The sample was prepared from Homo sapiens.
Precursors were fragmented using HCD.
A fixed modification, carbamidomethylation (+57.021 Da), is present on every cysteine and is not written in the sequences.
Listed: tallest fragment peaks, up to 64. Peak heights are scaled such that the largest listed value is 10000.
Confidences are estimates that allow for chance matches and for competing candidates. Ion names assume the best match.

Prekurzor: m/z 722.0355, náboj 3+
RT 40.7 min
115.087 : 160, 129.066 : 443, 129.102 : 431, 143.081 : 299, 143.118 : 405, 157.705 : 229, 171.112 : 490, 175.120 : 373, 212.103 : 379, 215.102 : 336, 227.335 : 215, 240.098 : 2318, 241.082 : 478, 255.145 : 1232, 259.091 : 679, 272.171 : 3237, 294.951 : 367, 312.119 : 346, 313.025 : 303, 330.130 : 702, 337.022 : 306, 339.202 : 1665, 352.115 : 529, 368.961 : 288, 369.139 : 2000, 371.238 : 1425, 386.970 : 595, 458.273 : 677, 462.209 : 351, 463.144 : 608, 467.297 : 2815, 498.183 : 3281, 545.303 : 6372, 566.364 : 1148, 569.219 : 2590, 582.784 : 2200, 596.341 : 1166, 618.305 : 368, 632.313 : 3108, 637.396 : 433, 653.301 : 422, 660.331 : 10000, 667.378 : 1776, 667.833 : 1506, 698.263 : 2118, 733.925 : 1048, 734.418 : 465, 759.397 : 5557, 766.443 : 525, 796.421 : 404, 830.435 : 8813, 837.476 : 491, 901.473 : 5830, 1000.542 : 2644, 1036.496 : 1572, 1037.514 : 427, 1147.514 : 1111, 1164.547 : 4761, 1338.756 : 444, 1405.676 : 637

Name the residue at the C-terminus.
Residue: arginine (R).

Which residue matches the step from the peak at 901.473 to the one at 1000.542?
The step is 99.069; valine (V) has residue mass 99.068 and matches it.

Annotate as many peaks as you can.
* 175.12 = y1+
* 272.17 = y2+
* 371.24 = y3+
* 458.27 = y4+
* 545.30 = y5+
* 660.33 = y6+
* 759.40 = y7+
* 830.44 = y8+
* 901.47 = y9+
* 1000.54 = y10+
* 733.93 = y14++
* 240.10 = b2+
* 369.14 = b3+
* 498.18 = b4+
* 569.22 = b5+
* 698.26 = b6+
* 462.21 = b8++
* 1036.50 = b9+
* 1164.55 = b10+
* 582.78 = b10++
* 632.31 = b11++
* 667.83 = b12++
* 255.15 = y2-NH3+
* 352.12 = b3-NH3+
* 1147.51 = b10-NH3+
* 212.10 = a2+
* 115.09 = internal AA-CO
* 143.08 = internal AA
* 143.12 = internal VA-CO
* 171.11 = internal VA
* 215.10 = internal VD
* 241.08 = internal EE-H2O
* 259.09 = internal EE
* 312.12 = internal EEA-H2O
* 330.13 = internal EEA
* 339.20 = internal PLQ
* 467.30 = internal KPLQ

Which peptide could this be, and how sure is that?
(pyro)-QQEEAEKPLQVAAVDSSVPR - 0.99

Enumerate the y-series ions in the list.
y1, y2, y3, y4, y5, y6, y7, y8, y9, y10 and y14.